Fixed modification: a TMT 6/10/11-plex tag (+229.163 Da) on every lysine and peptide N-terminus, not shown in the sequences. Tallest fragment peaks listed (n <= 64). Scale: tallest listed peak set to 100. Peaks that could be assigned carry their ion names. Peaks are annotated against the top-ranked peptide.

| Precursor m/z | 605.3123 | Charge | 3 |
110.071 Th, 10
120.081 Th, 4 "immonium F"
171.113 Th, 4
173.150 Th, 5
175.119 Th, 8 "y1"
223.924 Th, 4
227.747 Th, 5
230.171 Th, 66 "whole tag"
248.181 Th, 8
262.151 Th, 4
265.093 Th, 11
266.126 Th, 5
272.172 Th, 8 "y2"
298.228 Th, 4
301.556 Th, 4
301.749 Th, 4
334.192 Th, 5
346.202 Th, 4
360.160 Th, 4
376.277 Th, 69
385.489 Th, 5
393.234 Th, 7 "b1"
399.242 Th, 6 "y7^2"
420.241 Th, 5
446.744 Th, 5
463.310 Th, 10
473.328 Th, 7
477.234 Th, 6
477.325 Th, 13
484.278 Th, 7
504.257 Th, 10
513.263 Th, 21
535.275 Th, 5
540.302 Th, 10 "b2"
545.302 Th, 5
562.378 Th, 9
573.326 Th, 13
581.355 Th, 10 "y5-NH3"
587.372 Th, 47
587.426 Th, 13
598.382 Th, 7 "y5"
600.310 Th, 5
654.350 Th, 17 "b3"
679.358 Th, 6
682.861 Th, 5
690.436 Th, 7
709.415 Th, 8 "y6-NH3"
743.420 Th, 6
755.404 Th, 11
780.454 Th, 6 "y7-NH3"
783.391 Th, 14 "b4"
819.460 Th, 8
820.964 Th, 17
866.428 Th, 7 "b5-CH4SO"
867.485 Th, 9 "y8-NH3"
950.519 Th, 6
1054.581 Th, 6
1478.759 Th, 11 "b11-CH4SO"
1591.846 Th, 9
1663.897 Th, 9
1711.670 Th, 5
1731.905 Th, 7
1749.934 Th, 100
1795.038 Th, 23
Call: YFNEM[+15.9949]SAQGLRPR
Certainty: 90%
Modified residues: oxidation on M5
Elemental formula: C76[13C]4H125N22[15N]O23S
Explained intensity: 26%
Backbone bonds with an ion: 8 of 12
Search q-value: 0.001
Measured neutral mass: 1812.915 Da

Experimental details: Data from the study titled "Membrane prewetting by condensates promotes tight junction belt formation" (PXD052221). organism=Canis lupus familiaris. Sample details: strain: MDCK-II. Digested with trypsin. The spectra were recorded on Orbitrap Fusion Lumos.